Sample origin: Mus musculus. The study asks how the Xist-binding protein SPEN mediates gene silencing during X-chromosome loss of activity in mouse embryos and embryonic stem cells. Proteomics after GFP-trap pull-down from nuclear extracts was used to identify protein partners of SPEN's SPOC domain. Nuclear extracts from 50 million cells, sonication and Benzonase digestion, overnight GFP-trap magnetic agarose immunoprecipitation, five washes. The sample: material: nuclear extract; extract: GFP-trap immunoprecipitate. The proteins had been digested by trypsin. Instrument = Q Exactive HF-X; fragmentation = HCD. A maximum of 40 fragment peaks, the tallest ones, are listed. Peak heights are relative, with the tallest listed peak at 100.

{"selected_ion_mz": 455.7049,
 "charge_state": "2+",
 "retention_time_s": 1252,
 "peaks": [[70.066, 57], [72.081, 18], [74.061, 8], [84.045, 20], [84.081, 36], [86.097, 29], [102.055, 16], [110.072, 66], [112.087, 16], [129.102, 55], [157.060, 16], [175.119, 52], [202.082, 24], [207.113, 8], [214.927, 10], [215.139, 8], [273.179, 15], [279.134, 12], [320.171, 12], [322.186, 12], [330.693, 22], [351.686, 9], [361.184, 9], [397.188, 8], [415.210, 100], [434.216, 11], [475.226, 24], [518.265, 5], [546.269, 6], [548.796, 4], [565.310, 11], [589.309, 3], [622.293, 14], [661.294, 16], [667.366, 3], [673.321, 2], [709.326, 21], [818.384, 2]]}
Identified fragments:
175.119  y1
361.184  y3
475.226  y4
622.293  y5
709.326  y6
202.082  b2
112.087  imm R-NH3
Match: SNSFNADR [99%]
Modifications: none | Error: +1.3 ppm | Bond coverage: 5 of 7 | Protein: Protein TASOR (Tasor, Q69ZR9) | Protein positions: 337-344 | Species: Mus musculus